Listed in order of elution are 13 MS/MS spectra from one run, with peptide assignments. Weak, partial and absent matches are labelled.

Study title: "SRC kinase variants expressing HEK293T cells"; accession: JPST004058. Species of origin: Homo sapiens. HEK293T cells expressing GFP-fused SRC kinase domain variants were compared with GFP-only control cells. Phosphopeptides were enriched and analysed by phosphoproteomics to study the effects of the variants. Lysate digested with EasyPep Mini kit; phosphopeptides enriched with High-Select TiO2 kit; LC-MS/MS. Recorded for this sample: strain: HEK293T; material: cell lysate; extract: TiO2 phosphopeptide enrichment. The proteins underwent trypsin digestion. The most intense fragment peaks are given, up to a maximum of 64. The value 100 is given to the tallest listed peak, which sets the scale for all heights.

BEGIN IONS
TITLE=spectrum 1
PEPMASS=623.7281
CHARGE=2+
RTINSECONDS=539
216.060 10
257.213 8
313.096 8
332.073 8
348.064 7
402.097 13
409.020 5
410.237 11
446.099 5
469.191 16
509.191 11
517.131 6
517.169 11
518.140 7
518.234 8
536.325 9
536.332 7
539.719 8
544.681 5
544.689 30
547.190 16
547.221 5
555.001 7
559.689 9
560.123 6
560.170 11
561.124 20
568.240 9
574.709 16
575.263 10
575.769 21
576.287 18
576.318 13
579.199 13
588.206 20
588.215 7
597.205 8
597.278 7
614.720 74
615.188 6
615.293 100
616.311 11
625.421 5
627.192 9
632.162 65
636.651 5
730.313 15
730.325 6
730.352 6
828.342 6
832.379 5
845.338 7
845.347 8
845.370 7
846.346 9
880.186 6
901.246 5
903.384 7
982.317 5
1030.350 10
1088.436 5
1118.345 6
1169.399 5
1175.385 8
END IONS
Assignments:
m/z 518.234: y3
m/z 615.293: y4
m/z 730.313: y5
m/z 845.347: y6
m/z 544.689: y7 2+
m/z 1175.385: y8
m/z 588.206: y8 2+
m/z 517.131: b4
m/z 632.162: b5
m/z 597.278: y4-H2O
m/z 579.199: y8-H2O 2+
m/z 614.720: parent-H2O 2+
m/z 561.124: int. SY[+79.9663]DD
Best match: ASY[+79.9663]DDPY[+79.9663]KK
Confidence: 99%
Could also be: nothing close
Protein's organism: Homo sapiens
Order not shown by the fragments: Y7-K9

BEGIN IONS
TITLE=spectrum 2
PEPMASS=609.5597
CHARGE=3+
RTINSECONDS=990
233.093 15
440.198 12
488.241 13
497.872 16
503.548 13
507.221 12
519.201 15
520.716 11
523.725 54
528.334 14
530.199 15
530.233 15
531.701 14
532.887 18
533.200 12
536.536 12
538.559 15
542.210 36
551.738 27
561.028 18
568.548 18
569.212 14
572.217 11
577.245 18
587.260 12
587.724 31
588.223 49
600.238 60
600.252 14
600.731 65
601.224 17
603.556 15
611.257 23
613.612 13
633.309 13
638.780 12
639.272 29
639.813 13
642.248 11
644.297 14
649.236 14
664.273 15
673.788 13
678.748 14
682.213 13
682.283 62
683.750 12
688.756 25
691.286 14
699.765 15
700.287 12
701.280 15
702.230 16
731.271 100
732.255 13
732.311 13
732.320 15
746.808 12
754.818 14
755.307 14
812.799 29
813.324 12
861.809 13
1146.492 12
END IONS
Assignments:
m/z 649.236: y5
m/z 600.731: y9 2+
m/z 731.271: y12 2+
m/z 812.799: y13 2+
m/z 542.210: y13 3+
m/z 551.738: y9-H3PO4 2+
m/z 638.780: y11-H3PO4 2+
m/z 678.748: y11-H2O 2+
m/z 682.283: y12-H3PO4 2+
m/z 702.230: b11-H2O 2+
m/z 603.556: parent-H2O 3+
Best match: DSYSSSRS[+79.9663]DLY[+79.9663]SSGR
Confidence: 45%
Could also be: DSYSSSRS[+79.9663]DLYS[+79.9663]SGR (15%); DSYSSSRS[+79.9663]DLYSS[+79.9663]GR (10%); DSYSSS[+79.9663]RSDLY[+79.9663]SSGR (5%); none of these (25%)
The fragments leave the site open.

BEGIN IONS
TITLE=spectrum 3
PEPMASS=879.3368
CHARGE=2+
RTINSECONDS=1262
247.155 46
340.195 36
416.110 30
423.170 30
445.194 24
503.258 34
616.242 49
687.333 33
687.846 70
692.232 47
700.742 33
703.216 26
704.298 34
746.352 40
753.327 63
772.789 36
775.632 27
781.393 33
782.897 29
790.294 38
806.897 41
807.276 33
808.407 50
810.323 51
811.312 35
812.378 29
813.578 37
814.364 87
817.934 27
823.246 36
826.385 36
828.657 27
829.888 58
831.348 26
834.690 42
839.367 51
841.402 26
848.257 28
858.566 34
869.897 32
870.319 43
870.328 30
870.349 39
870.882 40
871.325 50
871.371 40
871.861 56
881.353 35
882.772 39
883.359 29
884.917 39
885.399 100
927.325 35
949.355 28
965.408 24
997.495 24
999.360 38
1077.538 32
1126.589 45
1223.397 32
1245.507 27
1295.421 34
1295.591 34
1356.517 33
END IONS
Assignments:
m/z 810.323: y6
m/z 881.353: y7
m/z 1223.397: b10
m/z 870.328: parent-H2O 2+
Best match: KTES[+79.9663]GMYAC[+57.0215]DLC[+57.0215]DK
Confidence: 35%
Could also be: KTESGMY[+79.9663]AC[+57.0215]DLC[+57.0215]DK (10%); KT[+79.9663]ESGMYAC[+57.0215]DLC[+57.0215]DK (10%); none of these (45%)
The fragments leave the site open.

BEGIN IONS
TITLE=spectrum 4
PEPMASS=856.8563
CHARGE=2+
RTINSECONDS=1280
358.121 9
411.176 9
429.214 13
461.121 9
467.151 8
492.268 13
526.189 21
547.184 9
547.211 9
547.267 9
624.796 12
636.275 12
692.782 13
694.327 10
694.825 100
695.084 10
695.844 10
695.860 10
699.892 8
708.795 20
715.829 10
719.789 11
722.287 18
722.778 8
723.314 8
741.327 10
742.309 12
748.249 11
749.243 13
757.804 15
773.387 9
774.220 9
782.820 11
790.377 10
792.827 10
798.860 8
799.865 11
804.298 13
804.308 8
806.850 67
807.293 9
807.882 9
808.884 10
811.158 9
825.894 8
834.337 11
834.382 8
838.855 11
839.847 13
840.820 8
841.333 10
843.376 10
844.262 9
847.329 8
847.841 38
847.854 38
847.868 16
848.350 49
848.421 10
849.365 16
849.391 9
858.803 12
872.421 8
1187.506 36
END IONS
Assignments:
m/z 547.184: y3
m/z 1187.506: y9
m/z 526.189: b4
m/z 847.841: parent-H2O 2+
m/z 848.350: parent-NH3 2+
Best match: ESKT[+79.9663]PPPYSVY[+79.9663]ER
Confidence: 20%
Could also be: ESKT[+79.9663]PPPY[+79.9663]SVYER (20%); ES[+79.9663]KTPPPYSVY[+79.9663]ER (10%); ES[+79.9663]KTPPPY[+79.9663]SVYER (5%); none of these (45%)
The fragments leave the site open.

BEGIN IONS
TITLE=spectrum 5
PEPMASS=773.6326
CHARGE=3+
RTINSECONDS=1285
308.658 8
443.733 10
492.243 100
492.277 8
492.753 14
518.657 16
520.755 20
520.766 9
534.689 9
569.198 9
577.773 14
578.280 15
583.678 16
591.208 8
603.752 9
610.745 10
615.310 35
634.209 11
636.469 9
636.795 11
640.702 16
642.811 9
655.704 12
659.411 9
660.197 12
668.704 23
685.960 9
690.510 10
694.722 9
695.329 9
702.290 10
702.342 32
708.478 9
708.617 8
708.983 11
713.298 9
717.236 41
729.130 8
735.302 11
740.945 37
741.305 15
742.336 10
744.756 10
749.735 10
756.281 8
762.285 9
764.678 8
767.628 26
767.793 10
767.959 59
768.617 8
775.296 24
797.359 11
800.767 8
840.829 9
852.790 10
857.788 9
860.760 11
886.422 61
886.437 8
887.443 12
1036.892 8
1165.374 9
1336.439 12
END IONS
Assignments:
m/z 615.310: y5
m/z 702.342: y6
m/z 886.422: y8
m/z 492.243: y9 2+
m/z 520.755: y10 2+
m/z 577.773: y11 2+
m/z 713.298: y19 3+
m/z 518.657: b8 2+
m/z 668.704: b11 2+
m/z 717.236: b12 2+
m/z 852.790: b15 2+
m/z 591.208: b10-H3PO4 2+
m/z 660.197: b11-NH3 2+
m/z 800.767: b14-NH3 2+
m/z 767.628: parent-H2O 3+
m/z 767.959: parent-NH3 3+
m/z 578.280: y11 2+ iso1
Best match: T[+79.9663]EARSS[+79.9663]DEENGPPSSPDLDR
Confidence: 35%
Could also be: T[+79.9663]EARS[+79.9663]SDEENGPPSSPDLDR (30%); TEARS[+79.9663]S[+79.9663]DEENGPPSSPDLDR (25%)
The fragments leave the site open.
Protein's organism: Homo sapiens

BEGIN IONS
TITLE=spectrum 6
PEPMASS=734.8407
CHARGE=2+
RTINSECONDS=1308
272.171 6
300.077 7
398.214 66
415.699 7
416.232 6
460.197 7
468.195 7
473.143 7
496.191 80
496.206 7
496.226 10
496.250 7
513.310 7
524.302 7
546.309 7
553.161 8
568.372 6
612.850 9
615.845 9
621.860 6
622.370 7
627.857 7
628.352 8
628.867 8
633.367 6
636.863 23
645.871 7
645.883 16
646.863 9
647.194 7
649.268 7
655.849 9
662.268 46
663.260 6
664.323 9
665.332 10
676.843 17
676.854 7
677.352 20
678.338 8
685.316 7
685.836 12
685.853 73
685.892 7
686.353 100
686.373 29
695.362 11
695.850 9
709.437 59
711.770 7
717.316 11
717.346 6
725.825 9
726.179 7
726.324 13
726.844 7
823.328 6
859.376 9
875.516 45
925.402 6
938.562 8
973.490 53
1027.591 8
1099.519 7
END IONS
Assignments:
m/z 272.171: y2
m/z 513.310: y4
m/z 709.437: y6
m/z 973.490: y8
m/z 496.191: b4
m/z 875.516: y8-H3PO4
m/z 398.214: b4-H3PO4
m/z 662.268: b6-H3PO4
m/z 1099.519: b10-H3PO4
m/z 468.195: a4
m/z 685.853: parent-H3PO4 2+
m/z 725.825: parent-H2O 2+
m/z 726.324: parent-NH3 2+
m/z 686.353: parent-H3PO4 2+ iso1
Best match: ARST[+79.9663]PS[+79.9663]PVLQPR
Confidence: 85%
Could also be: none of these (15%)
Protein's organism: Homo sapiens
Order not shown by the fragments: A1-T4, P5-S6, P7-V8, L9-Q10, P11-R12

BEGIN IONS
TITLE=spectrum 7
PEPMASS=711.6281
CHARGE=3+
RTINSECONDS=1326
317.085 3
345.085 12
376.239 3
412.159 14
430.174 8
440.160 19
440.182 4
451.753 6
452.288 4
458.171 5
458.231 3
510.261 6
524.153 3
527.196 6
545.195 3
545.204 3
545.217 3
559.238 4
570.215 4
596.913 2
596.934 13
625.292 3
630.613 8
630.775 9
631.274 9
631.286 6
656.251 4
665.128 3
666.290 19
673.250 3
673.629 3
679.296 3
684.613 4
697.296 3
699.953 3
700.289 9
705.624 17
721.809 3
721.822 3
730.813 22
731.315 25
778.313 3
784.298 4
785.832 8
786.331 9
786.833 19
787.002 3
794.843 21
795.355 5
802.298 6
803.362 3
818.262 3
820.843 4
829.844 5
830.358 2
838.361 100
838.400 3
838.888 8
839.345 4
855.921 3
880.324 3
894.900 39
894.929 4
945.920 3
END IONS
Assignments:
m/z 630.775: y9 2+
m/z 666.290: y10 2+
m/z 730.813: y11 2+
m/z 794.843: y12 2+
m/z 838.361: y13 2+
m/z 559.238: y13 3+
m/z 894.900: y14 2+
m/z 596.934: y14 3+
m/z 345.085: b2
m/z 458.171: b3
m/z 545.204: b4
m/z 673.250: b5
m/z 802.298: b6
m/z 721.809: y11-H2O 2+
m/z 785.832: y12-H2O 2+
m/z 786.331: y12-NH3 2+
m/z 829.844: y13-NH3 2+
m/z 440.160: b3-H2O
m/z 527.196: b4-H2O
m/z 784.298: b6-H2O
m/z 317.085: a2
m/z 430.174: a3
m/z 705.624: parent-H2O 3+
m/z 631.274: y9 2+ iso1
m/z 731.315: y11 2+ iso1
Best match: Y[+79.9663]TISQEAY[+79.9663]DQRQDTVR
Confidence: 90%
Could also be: nothing close
Protein's organism: Homo sapiens
Order not shown by the fragments: Y1-T2, Y8-R16

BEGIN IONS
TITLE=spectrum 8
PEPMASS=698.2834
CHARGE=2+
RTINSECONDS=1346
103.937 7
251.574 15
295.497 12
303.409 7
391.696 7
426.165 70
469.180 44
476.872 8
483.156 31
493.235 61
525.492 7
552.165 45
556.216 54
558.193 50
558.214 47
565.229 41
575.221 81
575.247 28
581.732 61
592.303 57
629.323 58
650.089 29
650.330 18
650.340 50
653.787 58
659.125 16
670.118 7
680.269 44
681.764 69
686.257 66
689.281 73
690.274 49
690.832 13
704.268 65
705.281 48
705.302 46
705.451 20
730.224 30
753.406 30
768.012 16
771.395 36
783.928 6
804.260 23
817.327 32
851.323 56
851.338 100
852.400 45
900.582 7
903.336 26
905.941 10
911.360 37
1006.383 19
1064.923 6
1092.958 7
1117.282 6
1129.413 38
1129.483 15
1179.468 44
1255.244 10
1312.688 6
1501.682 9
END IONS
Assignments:
m/z 493.235: y5
m/z 592.303: y6
m/z 804.260: b6
m/z 903.336: b7
m/z 689.281: parent-H2O 2+
Best match: C[+57.0215]GTEY[+79.9663]LVSSSGR
Confidence: 60%
Could also be: none of these (40%)

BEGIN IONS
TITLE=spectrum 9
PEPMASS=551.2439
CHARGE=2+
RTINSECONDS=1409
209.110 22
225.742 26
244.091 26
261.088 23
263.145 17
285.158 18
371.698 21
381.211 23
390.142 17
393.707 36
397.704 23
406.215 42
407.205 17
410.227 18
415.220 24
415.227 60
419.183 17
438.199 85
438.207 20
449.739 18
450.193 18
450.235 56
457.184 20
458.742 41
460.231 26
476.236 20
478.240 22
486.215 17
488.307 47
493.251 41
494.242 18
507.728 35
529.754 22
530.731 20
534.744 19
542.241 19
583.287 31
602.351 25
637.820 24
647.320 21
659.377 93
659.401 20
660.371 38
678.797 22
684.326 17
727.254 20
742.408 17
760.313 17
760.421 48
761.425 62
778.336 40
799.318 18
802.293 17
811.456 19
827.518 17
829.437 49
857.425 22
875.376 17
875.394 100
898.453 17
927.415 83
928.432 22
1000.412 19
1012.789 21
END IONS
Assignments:
m/z 488.307: y4
m/z 602.351: y5
m/z 659.377: y6
m/z 760.421: y7
m/z 927.415: y8
m/z 507.728: y9 2+
m/z 742.408: y7-H2O
m/z 829.437: y8-H3PO4
m/z 415.227: y8-H3PO4 2+
m/z 458.742: y9-H3PO4 2+
m/z 244.091: b3-H3PO4
m/z 542.241: parent-H2O 2+
m/z 285.158: int. GNL
Best match: SSS[+79.9663]TGNLLDK
Confidence: 95%
Could also be: nothing close
Protein's organism: Homo sapiens
Order not shown by the fragments: L7-K10

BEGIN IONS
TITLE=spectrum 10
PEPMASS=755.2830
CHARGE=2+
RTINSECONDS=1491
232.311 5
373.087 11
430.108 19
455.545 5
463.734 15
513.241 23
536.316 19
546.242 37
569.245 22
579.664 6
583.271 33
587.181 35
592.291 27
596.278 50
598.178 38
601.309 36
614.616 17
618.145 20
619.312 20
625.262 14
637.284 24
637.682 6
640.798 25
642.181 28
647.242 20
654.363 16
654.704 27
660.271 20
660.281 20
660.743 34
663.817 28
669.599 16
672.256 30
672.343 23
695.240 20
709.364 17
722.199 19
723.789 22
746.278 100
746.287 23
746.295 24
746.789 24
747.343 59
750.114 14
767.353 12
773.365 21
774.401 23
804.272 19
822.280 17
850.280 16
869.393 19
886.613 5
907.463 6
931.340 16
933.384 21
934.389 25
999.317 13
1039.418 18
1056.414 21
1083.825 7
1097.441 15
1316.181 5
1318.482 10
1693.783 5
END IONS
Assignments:
m/z 513.241: y4
m/z 660.281: y5
m/z 773.365: y6
m/z 933.384: y7
m/z 569.245: y9 2+
m/z 430.108: b3
m/z 850.280: b6
m/z 596.278: y5-CH4SO
m/z 709.364: y6-CH4SO
m/z 869.393: y7-CH4SO
m/z 746.278: parent-H2O 2+
m/z 934.389: y7 iso1
Best match: EY[+79.9663]GFC[+57.0215]IM[+15.9949]DNHK
Confidence: 99%
Could also be: nothing close
Protein's organism: Homo sapiens
Order not shown by the fragments: E1-Y2, D8-K11

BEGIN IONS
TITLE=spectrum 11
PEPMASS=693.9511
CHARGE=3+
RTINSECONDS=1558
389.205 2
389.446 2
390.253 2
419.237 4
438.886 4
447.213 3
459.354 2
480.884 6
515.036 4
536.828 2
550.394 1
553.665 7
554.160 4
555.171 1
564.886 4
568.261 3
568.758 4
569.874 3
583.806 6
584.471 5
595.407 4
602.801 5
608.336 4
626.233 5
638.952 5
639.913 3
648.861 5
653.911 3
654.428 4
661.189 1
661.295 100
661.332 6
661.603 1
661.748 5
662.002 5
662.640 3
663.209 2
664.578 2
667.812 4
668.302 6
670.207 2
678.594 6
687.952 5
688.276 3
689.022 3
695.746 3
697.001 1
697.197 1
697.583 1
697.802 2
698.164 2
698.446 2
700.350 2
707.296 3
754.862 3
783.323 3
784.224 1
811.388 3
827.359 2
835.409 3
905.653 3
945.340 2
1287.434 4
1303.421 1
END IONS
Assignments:
m/z 419.237: y3
m/z 389.205: y6 2+
m/z 568.261: y9 2+
m/z 707.296: y11 2+
m/z 554.160: b4
m/z 945.340: b7
m/z 695.746: b11 2+
m/z 661.295: parent-H3PO4 3+
m/z 687.952: parent-H2O 3+
m/z 688.276: parent-NH3 3+
Best match: S[+79.9663]RDDLYDQDDSRDFPR
Confidence: 70%
Could also be: SRDDLY[+79.9663]DQDDSRDFPR (15%)
The fragments leave the site open.
Protein's organism: Homo sapiens

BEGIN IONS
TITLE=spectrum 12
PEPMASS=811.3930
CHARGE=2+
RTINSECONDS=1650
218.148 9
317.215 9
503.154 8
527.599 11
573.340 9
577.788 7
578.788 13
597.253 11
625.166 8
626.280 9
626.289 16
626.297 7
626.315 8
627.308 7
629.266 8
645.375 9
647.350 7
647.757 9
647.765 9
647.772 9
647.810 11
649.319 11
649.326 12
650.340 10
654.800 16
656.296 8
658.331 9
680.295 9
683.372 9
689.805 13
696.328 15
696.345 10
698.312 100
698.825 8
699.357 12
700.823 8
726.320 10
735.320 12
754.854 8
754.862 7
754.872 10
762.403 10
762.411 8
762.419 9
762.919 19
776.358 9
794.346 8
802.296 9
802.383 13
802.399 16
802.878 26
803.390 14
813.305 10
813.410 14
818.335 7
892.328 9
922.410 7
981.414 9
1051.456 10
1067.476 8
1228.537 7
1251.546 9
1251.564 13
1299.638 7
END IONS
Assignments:
m/z 317.215: y3
m/z 1067.476: y9
m/z 1251.564: y11
m/z 626.289: y11 2+
m/z 654.800: y12 2+
m/z 698.312: y13 2+
m/z 754.854: y14 2+
m/z 683.372: b7
m/z 649.326: y13-H3PO4 2+
m/z 689.805: y13-NH3 2+
m/z 762.411: parent-H3PO4 2+
m/z 802.383: parent-H2O 2+
m/z 802.878: parent-NH3 2+
Best match: LLSGPSQES[+79.9663]PQTLGK
Confidence: 95%
Could also be: nothing close
Protein's organism: Homo sapiens
Order not shown by the fragments: P5-S6, E8-T12, L13-K15

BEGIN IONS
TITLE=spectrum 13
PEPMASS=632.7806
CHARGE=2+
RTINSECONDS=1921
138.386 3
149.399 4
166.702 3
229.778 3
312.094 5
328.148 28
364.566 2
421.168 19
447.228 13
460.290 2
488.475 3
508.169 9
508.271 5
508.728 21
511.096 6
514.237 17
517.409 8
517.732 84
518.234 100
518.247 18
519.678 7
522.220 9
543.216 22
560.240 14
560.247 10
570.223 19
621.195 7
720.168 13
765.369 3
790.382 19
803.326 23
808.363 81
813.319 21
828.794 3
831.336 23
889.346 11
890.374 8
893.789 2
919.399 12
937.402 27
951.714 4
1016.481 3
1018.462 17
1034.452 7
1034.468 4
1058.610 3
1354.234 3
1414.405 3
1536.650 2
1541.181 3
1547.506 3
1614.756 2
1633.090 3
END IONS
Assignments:
m/z 560.247: y4
m/z 808.363: y6
m/z 937.402: y7
m/z 1034.452: y8
m/z 517.732: y8 2+
m/z 328.148: b3
m/z 543.216: y4-NH3
m/z 919.399: y7-H2O
m/z 508.728: y8-H2O 2+
m/z 621.195: int. ETFY[+79.9663]
m/z 518.234: y8 2+ iso1
Best match: ETPETFY[+79.9663]IGK
Confidence: 90%
Could also be: nothing close
Protein's organism: Homo sapiens
Order not shown by the fragments: E1-T2, T5-F6, Y7-K10